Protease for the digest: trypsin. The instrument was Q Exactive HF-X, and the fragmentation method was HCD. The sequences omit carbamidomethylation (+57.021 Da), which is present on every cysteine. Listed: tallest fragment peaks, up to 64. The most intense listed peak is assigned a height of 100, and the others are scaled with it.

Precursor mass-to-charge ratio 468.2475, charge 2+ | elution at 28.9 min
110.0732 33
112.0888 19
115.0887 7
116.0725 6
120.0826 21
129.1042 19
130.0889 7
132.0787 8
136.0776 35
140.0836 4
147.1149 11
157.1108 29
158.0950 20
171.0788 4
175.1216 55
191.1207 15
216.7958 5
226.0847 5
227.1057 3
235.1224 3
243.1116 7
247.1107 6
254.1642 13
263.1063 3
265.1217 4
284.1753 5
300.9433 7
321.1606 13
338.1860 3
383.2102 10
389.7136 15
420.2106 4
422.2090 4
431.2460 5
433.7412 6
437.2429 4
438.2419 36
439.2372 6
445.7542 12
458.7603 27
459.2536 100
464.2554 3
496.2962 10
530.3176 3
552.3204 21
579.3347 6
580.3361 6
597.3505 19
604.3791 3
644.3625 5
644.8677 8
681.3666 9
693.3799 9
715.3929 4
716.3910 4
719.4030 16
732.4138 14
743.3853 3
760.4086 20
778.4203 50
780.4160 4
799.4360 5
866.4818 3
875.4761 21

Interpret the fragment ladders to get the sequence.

Given a precursor m/z of 468.2475 and a charge of 2+, the neutral mass equals 934.480 Da.

y series, read from the C-terminus, beginning at water plus a proton (19.018):
y1 147.1149: +128.0971 = K
y2 284.1753: +137.0604 = H
y3 431.2460: +147.0707 = F
y4 530.3176: +99.0716 = V
y5 693.3799: +163.0623 = Y
Interval from the last y ion to the full peptide (MH+): 242.11 = a gap that could be E + L/I, or N + Q

From these steps alone: (242.11 Da)YVFHK.

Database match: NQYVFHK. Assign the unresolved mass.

Gap 242.11 -> NQ (242.102)
Whole peptide: calculated 934.466 Da, measured 934.480.

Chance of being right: 0.98
Fragment matches:
m/z 147.11: y1
m/z 284.18: y2
m/z 431.25: y3
m/z 530.32: y4
m/z 693.38: y5
m/z 243.11: b2
m/z 129.10: y1-H2O
m/z 130.09: y1-NH3
m/z 226.08: b2-NH3
m/z 110.07: immonium H
m/z 120.08: immonium F
m/z 136.08: immonium Y
Apparently also in the isolation window: RPELTYR, 2+, precursor 467.77. Ions: y1 175.12, b2 254.16, y2 338.19, b3 383.21, y3 439.24, b4 496.30, y4 552.32, y5 681.37, b6 760.41, y6 778.42